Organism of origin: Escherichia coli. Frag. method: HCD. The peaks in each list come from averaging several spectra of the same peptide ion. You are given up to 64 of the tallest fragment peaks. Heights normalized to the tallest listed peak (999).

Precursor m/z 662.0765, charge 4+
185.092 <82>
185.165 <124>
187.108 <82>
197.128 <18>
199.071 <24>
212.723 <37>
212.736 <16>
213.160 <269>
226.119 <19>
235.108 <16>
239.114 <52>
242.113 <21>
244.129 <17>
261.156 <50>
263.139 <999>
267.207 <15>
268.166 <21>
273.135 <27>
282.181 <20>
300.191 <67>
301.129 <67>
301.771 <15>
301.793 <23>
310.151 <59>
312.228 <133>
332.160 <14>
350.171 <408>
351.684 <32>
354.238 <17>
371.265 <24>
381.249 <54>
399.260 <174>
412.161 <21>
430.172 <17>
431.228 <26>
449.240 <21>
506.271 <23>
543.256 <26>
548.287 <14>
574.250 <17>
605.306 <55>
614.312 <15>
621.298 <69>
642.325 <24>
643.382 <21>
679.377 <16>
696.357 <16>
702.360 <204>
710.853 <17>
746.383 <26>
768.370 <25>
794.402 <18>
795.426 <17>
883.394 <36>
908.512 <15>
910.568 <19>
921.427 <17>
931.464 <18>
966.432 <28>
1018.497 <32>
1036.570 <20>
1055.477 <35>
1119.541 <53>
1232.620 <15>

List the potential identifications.
THAPVDFDTAVASTITSHDAGYI(+14.02)NK
Estimated confidence: 0.99
Other contenders: nothing close

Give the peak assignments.
621.298: b6
310.151: b3
1119.541: y10
239.114: b2
261.156: y2
883.394: b8
1055.477: b10
1018.497: y9
966.432: b9-H2O
768.370: b7
506.271: b5
931.464: y8
794.402: y7
244.129: y2-NH3
710.853: y13 2+
679.377: y6
1232.620: y11

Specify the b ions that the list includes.
b2, b3, b5, b6, b7, b8 and b10.

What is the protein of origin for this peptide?
Formate acetyltransferase 1 (pflB, P09373), residues 68 to 92.

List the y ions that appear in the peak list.
y2, y6, y7, y8, y9, y10, y11 and y13.